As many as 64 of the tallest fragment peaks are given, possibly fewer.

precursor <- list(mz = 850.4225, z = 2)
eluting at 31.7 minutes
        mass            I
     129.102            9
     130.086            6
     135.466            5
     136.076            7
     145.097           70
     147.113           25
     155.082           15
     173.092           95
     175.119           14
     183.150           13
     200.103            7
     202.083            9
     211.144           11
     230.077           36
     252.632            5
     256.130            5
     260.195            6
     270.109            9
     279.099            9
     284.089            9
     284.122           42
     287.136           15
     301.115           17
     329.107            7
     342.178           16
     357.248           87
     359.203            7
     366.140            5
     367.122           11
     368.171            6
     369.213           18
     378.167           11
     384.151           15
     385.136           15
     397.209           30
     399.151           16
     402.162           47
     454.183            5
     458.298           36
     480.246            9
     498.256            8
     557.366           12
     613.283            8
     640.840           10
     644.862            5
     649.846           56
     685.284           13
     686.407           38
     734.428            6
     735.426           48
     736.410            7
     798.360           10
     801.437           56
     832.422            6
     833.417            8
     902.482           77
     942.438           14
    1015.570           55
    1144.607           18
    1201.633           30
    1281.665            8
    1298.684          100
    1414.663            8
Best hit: TANDPGEITN(deam)EVTPIK
Posterior probability: 0.99
Modified residues: deamidation on N10
Molecular formula: C72H118N18O29
Theoretical neutral mass: 1698.8312 Da
Mass error: -0.4 ppm
Matched intensity: 81%
Bond coverage: 14 of 15
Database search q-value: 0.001
Stretches of unproven order: T1-A2
Marked peaks:
mz,ion
129.102,y1-H2O
130.086,y1-NH3
145.097,a2
147.113,y1
155.082,b2-H2O
173.092,b2
183.150,int. PI-CO
202.083,int. ND-CO
211.144,int. PI
230.077,int. ND
260.195,y2
270.109,b3-NH3
284.122,int. PGE
287.136,b3
301.115,int. AND
357.248,y3
384.151,b4-H2O
385.136,b4-NH3
397.209,int. PGEI
399.151,int. DPGE
402.162,b4
458.298,y4
498.256,int. PGEIT
557.366,y5
613.283,int. PGEITN(deam)
640.840,y12-H2O^2
649.846,y12^2
685.284,b7
686.407,y6
798.360,b8
801.437,y7
902.482,y8
1015.570,y9
1144.607,y10
1201.633,y11
1281.665,y12-NH3
1298.684,y12

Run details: Digest: trypsin. MS/MS on Q Exactive, fragmentation by HCD.